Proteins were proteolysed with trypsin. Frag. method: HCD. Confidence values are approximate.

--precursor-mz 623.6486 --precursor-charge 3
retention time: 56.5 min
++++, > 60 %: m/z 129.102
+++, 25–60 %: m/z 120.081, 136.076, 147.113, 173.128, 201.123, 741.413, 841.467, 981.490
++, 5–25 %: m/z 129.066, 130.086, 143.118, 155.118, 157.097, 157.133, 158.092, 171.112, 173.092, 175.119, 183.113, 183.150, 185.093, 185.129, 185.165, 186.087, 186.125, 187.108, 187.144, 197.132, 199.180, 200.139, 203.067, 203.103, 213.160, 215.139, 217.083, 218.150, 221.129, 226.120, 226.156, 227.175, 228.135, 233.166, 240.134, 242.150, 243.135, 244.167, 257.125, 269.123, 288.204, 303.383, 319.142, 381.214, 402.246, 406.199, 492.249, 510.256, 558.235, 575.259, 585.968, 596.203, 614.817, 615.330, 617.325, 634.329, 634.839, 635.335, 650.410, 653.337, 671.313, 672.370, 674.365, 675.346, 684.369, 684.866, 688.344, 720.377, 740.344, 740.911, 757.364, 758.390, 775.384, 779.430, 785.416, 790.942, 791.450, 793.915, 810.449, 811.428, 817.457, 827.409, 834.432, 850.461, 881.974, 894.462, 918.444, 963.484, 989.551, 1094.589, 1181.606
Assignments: {"y1": 147.11, "y2": 218.15, "y3": 381.21, "y4": 510.26, "y7": 779.43, "y8": 894.46, "y9": 981.49, "y11": 1181.61, "b2": 129.07, "b3": 257.13, "b6": 575.26, "b7": 688.34, "y1-H2O": 129.10, "y1-NH3": 130.09, "y2-H2O": 200.14, "y2-NH3": 201.12, "y4-H2O": 492.25, "y9-H2O": 963.48, "b6-NH3": 558.24, "b7-NH3": 671.31, "b8-H2O": 757.36, "int FGN": 319.14, "int IEY": 406.20, "imm. F": 120.08, "imm. Y": 136.08}
Proposed sequence: AGQFGNISLSDGVIEYAK (firm, 99%)
Modified residues: none
Backbone bonds with an ion: 11 of 17
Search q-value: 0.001
Order taken from the database: A1-G2, F4-N6, S8-L9, G12-I14